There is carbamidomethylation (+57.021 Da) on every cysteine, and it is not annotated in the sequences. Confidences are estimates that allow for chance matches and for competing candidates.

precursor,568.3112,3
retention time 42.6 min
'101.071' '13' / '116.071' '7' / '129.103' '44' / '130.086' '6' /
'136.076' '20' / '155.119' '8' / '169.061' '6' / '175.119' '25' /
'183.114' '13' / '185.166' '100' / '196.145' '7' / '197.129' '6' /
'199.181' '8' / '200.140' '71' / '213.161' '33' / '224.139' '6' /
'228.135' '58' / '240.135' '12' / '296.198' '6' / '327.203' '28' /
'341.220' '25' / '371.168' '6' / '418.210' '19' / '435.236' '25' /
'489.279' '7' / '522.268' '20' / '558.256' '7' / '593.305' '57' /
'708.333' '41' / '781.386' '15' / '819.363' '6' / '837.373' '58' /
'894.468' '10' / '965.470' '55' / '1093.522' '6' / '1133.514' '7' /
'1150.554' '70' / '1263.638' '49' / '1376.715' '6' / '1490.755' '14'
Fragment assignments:
Imm-Q	101.071
Imm-Y	136.076
y1	175.119
a2	185.166
internal IN-CO	200.140
b2	213.161
internal IN	228.135
b3	327.203
internal INL	341.220
y3-NH3	418.210
y3	435.236
y4	522.268
y5	593.305
y6	708.333
y7-H2O	819.363
y7	837.373
y8	965.470
y9	1093.522
y10-NH3	1133.514
y10	1150.554
y11	1263.638
y12	1376.715
y13	1490.755
Likeliest peptide: VINLLGQKEDASPYR (0.99)
Elemental formula: C75H123N21O24; Cleavages seen: 12 of 14; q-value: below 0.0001; From protein: IPT/TIG domain-containing protein (HMPREF9195_01862, A0AA87TFZ8); Residues: 109-123; Observed mass: 1701.912 Da; Order taken from the database: V1-I2, P13-Y14

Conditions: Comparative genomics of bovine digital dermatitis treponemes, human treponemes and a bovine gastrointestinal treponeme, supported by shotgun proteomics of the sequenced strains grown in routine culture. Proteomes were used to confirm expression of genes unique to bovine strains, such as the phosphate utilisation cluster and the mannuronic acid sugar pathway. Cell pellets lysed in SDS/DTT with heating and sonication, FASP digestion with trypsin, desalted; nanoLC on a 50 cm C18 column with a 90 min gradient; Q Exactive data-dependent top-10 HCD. Sample conditions: material: cell pellet. Proteins were subjected to digestion with trypsin. Acquired on Q Exactive.